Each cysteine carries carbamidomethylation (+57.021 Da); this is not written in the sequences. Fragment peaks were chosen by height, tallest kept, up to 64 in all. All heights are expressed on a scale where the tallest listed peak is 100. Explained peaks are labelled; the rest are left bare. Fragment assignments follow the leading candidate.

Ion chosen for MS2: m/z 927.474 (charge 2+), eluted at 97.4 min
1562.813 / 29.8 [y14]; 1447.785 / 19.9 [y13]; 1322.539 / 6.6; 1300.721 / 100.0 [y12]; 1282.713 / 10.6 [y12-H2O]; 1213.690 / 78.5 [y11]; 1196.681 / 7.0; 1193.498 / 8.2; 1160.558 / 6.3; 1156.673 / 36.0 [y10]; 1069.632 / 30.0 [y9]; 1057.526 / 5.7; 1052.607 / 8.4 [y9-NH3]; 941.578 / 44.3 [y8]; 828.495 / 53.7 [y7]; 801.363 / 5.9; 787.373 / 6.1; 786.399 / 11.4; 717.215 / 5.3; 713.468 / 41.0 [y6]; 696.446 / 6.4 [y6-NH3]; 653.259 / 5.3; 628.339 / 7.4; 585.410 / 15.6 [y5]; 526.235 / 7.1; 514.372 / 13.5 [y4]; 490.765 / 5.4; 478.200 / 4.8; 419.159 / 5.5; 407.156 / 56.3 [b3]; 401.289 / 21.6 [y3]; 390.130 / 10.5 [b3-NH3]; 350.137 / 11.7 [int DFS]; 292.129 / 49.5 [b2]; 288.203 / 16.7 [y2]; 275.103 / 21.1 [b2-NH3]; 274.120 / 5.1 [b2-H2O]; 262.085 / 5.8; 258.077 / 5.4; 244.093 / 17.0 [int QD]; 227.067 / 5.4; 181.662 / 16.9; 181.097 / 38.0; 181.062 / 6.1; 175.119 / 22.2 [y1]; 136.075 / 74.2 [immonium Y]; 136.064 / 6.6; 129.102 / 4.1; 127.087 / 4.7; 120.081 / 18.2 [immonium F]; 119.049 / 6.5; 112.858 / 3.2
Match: YQDFSGSQIDQALLLR, probability 99%
Mods: none
Monoisotopic mass: 1852.9319 Da
Backbone bonds with an ion: 14 of 15
Protein match: Conserved hypothetical proline and threonine rich protein (Rv0312, O07239)
Location: 196-211
Species: Mycobacterium tuberculosis
Measured neutral mass: 1852.933 Da

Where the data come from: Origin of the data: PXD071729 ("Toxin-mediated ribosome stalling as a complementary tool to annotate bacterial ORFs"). Origin (species): Mycobacterium tuberculosis H37Rv. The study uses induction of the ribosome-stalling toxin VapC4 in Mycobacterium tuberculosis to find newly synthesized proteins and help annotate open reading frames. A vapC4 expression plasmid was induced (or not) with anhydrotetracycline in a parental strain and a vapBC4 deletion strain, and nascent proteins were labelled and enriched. Cleavage enzyme: trypsin. Data acquired on Orbitrap Eclipse.